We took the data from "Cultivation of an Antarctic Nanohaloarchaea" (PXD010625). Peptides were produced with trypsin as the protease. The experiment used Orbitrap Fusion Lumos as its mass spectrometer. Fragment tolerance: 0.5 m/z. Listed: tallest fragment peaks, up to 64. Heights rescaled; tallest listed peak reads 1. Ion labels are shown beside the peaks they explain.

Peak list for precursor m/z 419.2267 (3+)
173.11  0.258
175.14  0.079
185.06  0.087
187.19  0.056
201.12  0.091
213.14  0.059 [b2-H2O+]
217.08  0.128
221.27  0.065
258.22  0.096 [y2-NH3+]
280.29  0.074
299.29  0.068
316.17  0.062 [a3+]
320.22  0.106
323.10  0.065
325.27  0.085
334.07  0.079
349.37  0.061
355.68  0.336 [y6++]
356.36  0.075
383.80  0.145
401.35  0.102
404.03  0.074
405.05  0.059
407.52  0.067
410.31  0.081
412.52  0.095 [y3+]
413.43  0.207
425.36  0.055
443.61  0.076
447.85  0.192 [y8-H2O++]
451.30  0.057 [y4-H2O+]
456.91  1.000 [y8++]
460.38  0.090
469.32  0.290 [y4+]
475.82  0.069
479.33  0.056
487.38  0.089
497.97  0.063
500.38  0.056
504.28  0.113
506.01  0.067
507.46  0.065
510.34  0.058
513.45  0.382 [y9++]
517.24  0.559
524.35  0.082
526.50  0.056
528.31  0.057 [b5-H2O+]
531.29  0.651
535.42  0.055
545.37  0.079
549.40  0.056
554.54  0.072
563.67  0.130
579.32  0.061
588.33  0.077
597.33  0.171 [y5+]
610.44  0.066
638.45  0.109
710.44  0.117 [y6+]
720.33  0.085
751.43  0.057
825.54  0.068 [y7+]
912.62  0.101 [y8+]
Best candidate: ETLSDLKGHQK
Estimated confidence: 99%
Lower-ranked matches: none
PTMs: none; Molecular formula: C53H90N16O19; Calculated mass: 1254.6568 Da; Cleavages seen: 7 of 10; Neutral mass: 1254.658 Da; Order not fixed by the main ion series: E1-T2, H9-K11